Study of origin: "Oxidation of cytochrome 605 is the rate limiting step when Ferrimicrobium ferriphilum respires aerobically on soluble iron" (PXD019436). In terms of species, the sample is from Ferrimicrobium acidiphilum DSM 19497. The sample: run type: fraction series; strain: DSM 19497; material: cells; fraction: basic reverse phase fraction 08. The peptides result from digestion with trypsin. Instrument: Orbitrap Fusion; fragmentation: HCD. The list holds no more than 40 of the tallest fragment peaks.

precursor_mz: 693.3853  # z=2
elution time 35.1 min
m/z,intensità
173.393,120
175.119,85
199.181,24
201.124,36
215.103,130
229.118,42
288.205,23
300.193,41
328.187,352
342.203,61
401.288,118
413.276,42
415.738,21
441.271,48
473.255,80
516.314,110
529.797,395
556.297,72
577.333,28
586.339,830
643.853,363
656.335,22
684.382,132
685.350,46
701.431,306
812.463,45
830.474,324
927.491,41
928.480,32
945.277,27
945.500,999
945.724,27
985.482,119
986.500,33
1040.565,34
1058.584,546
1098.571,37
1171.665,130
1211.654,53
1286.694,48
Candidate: VDILDEGKDLLR [almost certain]
Modified residues: none
Calculated monoisotopic mass: 1384.7562 Da
Cleavages seen: 10 of 11
From protein: Hydroxyacylglutathione hydrolase (gloB1, A0A0D8FVL8)
Organism: Ferrimicrobium acidiphilum
Specificity: one end was not made by the enzyme
Labelled peaks: 945.50 [y8], 586.34 [y10++], 1058.58 [y9], 529.80 [y9++], 643.85 [y11++], 328.19 [b3], 830.47 [y7], 701.43 [y6], 684.38 [prec-H2O++], 215.10 [b2], 1171.67 [y10], 985.48 [b9], 401.29 [y3], 516.31 [y4], 175.12 [y1], 473.26 [y8++], 556.30 [b5], 342.20 [internal-DIL], 1211.65 [b11], 1286.69 [y11], 441.27 [b4], 812.46 [y7-H2O], 413.28 [a4], 229.12 [internal-DI], 927.49 [y8-H2O], 300.19 [a3], 1098.57 [b10], 201.12 [internal-DI-CO], 1040.57 [y9-H2O], 928.48 [y8-NH3], 577.33 [y10-H2O++], 288.21 [y2], 415.74 [y7++]